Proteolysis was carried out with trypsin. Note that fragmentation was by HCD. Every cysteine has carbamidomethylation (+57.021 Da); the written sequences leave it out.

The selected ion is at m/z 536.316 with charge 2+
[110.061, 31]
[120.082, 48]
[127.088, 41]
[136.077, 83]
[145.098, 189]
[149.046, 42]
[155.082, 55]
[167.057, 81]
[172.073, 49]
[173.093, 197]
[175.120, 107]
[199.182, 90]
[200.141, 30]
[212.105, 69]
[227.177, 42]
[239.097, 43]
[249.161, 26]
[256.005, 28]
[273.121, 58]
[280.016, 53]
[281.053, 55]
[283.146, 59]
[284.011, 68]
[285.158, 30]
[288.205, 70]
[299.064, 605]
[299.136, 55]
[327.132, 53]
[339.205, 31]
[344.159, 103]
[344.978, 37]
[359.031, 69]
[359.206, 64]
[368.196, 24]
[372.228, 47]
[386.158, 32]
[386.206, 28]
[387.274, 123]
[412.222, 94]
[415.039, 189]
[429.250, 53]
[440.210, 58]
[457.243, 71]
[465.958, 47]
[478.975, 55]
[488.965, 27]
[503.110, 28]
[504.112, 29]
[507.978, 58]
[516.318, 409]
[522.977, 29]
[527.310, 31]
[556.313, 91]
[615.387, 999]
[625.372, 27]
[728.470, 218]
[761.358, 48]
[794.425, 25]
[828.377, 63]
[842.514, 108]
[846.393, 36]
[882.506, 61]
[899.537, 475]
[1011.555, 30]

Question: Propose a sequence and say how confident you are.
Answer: ATGNIVEVLR (0.99)

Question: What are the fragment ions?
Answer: {"145.10": "a2", "155.08": "b2-H2O", "172.07": "internal-GN", "173.09": "b2", "175.12": "y1", "212.11": "b3-H2O", "273.12": "internal-TGN", "285.16": "internal-GNI", "288.21": "y2", "327.13": "b4-NH3", "344.16": "b4", "386.21": "internal-TGNI", "387.27": "y3", "429.25": "a5", "457.24": "b5", "516.32": "y4", "527.31": "precursor-H2O^2", "556.31": "b6", "615.39": "y5", "728.47": "y6", "842.51": "y7", "882.51": "y8-NH3", "899.54": "y8"}

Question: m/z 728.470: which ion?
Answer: m/z 728.470: y6, the last 6 residues (IVEVLR), charge 1+.

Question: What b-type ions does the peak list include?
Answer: b2, b4, b5 and b6.